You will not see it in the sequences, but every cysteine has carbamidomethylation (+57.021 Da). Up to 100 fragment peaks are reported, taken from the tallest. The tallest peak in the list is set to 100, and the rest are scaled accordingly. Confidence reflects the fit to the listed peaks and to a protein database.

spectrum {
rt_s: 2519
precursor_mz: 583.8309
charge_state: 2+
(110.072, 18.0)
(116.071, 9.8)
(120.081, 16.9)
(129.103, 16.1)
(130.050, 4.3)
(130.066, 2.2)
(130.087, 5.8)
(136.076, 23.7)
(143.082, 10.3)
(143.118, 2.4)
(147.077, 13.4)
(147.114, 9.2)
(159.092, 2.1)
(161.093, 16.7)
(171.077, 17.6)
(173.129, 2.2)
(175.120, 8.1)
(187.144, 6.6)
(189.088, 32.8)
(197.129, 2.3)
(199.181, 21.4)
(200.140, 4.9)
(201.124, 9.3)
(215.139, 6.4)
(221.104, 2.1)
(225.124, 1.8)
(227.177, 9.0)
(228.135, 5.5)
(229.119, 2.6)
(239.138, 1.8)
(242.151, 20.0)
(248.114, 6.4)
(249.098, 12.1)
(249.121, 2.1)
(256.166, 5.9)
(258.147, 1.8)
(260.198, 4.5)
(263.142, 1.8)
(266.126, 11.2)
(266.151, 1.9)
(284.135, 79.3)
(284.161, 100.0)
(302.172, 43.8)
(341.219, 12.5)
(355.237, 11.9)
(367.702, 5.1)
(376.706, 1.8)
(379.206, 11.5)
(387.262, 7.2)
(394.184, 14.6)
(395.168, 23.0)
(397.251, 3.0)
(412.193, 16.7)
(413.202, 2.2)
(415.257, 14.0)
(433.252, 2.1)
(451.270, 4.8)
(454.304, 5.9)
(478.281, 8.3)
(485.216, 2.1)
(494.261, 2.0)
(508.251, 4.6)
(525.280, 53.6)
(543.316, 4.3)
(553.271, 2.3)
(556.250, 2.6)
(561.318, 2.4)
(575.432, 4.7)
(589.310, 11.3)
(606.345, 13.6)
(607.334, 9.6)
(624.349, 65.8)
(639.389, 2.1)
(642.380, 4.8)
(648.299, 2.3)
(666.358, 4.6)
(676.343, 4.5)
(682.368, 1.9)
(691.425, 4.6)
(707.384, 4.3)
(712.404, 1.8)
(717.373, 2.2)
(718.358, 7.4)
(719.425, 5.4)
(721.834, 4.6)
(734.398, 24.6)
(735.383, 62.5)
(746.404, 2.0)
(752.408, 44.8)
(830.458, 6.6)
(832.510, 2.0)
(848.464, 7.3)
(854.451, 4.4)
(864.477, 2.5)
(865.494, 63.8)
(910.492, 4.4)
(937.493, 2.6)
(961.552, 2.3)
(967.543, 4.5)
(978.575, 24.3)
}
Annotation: 147.08 [y(1) +Q], 284.14 [y(2) +H], 412.19 [y(3) +Q], 525.28 [y(4) +L], 624.35 [y(5) +V], 752.41 [y(6) +Q], 376.71 [y(6)++], 865.49 [y(7) +L], 433.25 [y(7)++], 978.58 [y(8) +L], 189.09 [b(2) +ST], 302.17 [b(3) +L], 415.26 [b(4) +L], 543.32 [b(5) +Q], 642.38 [b(6) +V], 130.05 [y(1)-NH3], 266.13 [y(2)-H2O], 394.18 [y(3)-H2O], 395.17 [y(3)-NH3], 508.25 [y(4)-NH3], 735.38 [y(6)-NH3], 848.46 [y(7)-NH3], 961.55 [y(8)-NH3], 171.08 [b(2)-H2O], 284.16 [b(3)-H2O], 161.09 [a(2)], 387.26 [a(4)], 187.14 [TL-CO internal], 197.13 [TL-H2O internal], 199.18 [LL-CO internal], 200.14 [QV-CO internal], 215.14 [TL internal], 227.18 [LL internal], 228.14 [QV internal], 242.15 [LQ internal], 341.22 [LQV internal], 355.24 [LLQ internal], 454.30 [LLQV internal], 478.28 [VLQH internal], 110.07 [imm. H]
What it could be:
* STLLQVLQHQ (firm)
Formula: C51H87N15O16; Precursor error: +1.5 ppm; Share of listed intensity explained: 72%; Cleavages seen: 8 of 9; Source protein: Tetratricopeptide repeat protein 4 (TTC4, O95801); Position in protein: 344-353; Stretches of unproven order: S1-T2

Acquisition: Source species: Homo sapiens. MS/MS fragmentation: HCD.